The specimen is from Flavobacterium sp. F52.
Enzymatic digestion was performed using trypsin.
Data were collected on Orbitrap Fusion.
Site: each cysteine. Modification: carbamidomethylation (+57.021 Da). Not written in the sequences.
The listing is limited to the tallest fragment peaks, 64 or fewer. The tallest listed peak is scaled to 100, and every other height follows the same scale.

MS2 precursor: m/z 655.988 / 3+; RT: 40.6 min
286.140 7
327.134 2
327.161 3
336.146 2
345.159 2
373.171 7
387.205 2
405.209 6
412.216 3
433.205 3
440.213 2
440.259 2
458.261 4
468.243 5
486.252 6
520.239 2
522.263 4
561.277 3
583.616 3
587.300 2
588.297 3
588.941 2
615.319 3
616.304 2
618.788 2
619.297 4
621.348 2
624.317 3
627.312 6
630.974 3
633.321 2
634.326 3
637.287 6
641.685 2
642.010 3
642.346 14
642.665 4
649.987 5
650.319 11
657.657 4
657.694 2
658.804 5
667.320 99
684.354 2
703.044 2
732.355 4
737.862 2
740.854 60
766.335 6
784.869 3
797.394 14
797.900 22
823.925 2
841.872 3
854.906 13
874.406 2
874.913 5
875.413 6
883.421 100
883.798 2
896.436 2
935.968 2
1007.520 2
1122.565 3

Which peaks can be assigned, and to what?
522.263: y4 | 637.287: y5 | 766.335: y6 | 1007.520: y8 | 561.277: y9^2+ | 618.788: y10^2+ | 667.320: y11^2+ | 740.854: y12^2+ | 797.394: y13^2+ | 854.906: y14^2+ | 883.421: y15^2+ | 373.171: b4 | 486.252: b5 | 633.321: b6 | 896.436: b16^2+ | 658.804: y11-17^2+ | 874.406: y15-18^2+ | 874.913: y15-17^2+ | 468.243: b5-18 | 615.319: b6-18 | 458.261: a5 | 649.987: p-18^3+ | 650.319: p-17^3+ | 286.140: internal LGD | 433.205: internal GDLF | 440.213: internal PDNL | 520.239: internal KEDF | 797.900: y13^2+ iso1 | 875.413: y15-17^2+ iso1

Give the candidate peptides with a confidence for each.
SLGDLFPDNLKEDFAER [confident, 99%]

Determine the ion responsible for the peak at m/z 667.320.
The ion y11^2+ gives the peak at m/z 667.320; it corresponds to the last 11 residues (PDNLKEDFAER), charge 2+.